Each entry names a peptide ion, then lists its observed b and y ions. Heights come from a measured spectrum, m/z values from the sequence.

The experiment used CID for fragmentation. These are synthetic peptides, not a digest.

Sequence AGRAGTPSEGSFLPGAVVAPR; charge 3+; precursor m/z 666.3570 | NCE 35
picco 766.4570: 1000 = y8
picco 616.3069: 610 = b13(2+)
picco 383.7321: 360 = y8(2+)
picco 827.9310: 150 = b18(2+)
picco 559.7649: 130 = b12(2+)
picco 863.4496: 130 = b19(2+)
picco 541.3456: 120 = y5
picco 1231.6066: 110 = b13
picco 442.2773: 100 = y4
picco 778.3968: 100 = b17(2+)
picco 879.5411: 100 = y9
picco 440.2742: 80 = y9(2+)
picco 728.8626: 80 = b16(2+)
picco 343.2088: 70 = y3
picco 272.1717: 40 = y2
picco 612.3828: 40 = y6
picco 1118.5225: 40 = b12
picco 486.2307: 20 = b11(2+)
picco 514.2732: 20 = b6
picco 650.3564: 20 = y13(2+)
picco 742.3988: 20 = y15(2+)
picco 971.4541: 20 = b11
picco 1026.6095: 20 = y10
picco 585.8351: 10 = y12(2+)
picco 693.3441: 10 = b15(2+)

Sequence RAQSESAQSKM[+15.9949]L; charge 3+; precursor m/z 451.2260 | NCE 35
picco 610.7880: 1000 = b11(2+)
picco 429.7068: 830 = b8(2+)
picco 407.2323: 490 = y3
picco 622.3229: 390 = y5
picco 494.2643: 350 = y4
picco 537.2703: 310 = b10(2+)
picco 365.6776: 230 = b7(2+)
picco 347.1836: 200 = y6(2+)
picco 311.6651: 190 = y5(2+)
picco 473.2229: 180 = b9(2+)
picco 572.2787: 130 = b5
picco 659.3107: 130 = b6
picco 390.6996: 120 = y7(2+)
picco 730.3478: 110 = b7
picco 279.1373: 90 = y2
picco 330.1590: 90 = b6(2+)
picco 443.2361: 70 = b4
picco 1073.5334: 60 = b10
picco 780.3920: 50 = y7
picco 286.6430: 40 = b5(2+)
picco 356.2041: 40 = b3
picco 693.3600: 40 = y6
picco 455.2209: 30 = y8(2+)
picco 498.7370: 30 = y9(2+)
picco 562.7662: 30 = y10(2+)
picco 598.2848: 30 = y11(2+)
picco 858.4064: 20 = b8
picco 132.1019: 10 = y1
picco 228.1455: 10 = b2
picco 945.4385: 10 = b9

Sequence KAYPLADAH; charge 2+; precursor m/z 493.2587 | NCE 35
picco 623.3148: 1000 = y6
picco 759.4036: 850 = b7
picco 227.1139: 550 = y2
picco 857.4152: 530 = y8
picco 786.3781: 420 = y7
picco 830.4407: 360 = b8
picco 363.2027: 280 = b3
picco 156.0768: 220 = y1
picco 393.6927: 140 = y7(2+)
picco 413.1779: 90 = y4
picco 200.1394: 80 = b2
picco 342.1408: 70 = y3
picco 644.3766: 60 = b6
picco 526.2620: 50 = y5
picco 573.3395: 50 = b5
picco 312.1610: 40 = y6(2+)
picco 429.2112: 30 = y8(2+)
picco 460.2554: 30 = b4
picco 380.2054: 10 = b7(2+)
picco 415.7240: 10 = b8(2+)

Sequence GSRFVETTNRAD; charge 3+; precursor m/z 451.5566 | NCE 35
picco 439.7220: 1000 = b8(2+)
picco 338.6743: 120 = b6(2+)
picco 475.2259: 110 = y4
picco 677.3213: 100 = y6
picco 576.2736: 90 = y5
picco 610.3126: 70 = b11(2+)
picco 676.3413: 60 = b6
picco 389.1981: 50 = b7(2+)
picco 547.2987: 40 = b5
picco 288.6404: 30 = y5(2+)
picco 574.7940: 30 = b10(2+)
picco 274.1530: 20 = b5(2+)
picco 403.6856: 20 = y7(2+)
picco 361.1830: 10 = y3
picco 604.8046: 10 = y10(2+)
picco 777.3890: 10 = b7

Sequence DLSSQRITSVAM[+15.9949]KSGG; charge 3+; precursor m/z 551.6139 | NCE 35
picco 712.8618: 1000 = y14(2+)
picco 566.2603: 340 = y6
picco 495.2232: 230 = y5
picco 669.3457: 180 = y13(2+)
picco 752.3607: 150 = y8
picco 531.2409: 140 = b5
picco 451.2405: 130 = b8(2+)
picco 579.8093: 100 = b11(2+)
picco 760.8905: 90 = b14(2+)
picco 229.1183: 80 = b2
picco 625.8297: 80 = y12(2+)
picco 665.3287: 70 = y7
picco 853.4084: 70 = y9
picco 427.2078: 60 = y9(2+)
picco 717.3745: 60 = b13(2+)
picco 789.4012: 60 = b15(2+)
picco 283.6338: 50 = y6(2+)
picco 376.6840: 50 = y8(2+)
picco 400.7167: 50 = b7(2+)
picco 561.8004: 50 = y11(2+)
picco 653.3270: 50 = b12(2+)
picco 687.3420: 50 = b6
picco 483.7499: 40 = y10(2+)
picco 316.1503: 30 = b3
picco 333.1680: 30 = y7(2+)
picco 348.1878: 30 = y4
picco 800.4261: 30 = b7
picco 901.4738: 30 = b8
picco 344.1747: 20 = b6(2+)
picco 769.4037: 20 = y15(2+)
picco 988.5058: 20 = b9
picco 544.2908: 10 = b10(2+)
picco 1087.5742: 10 = b10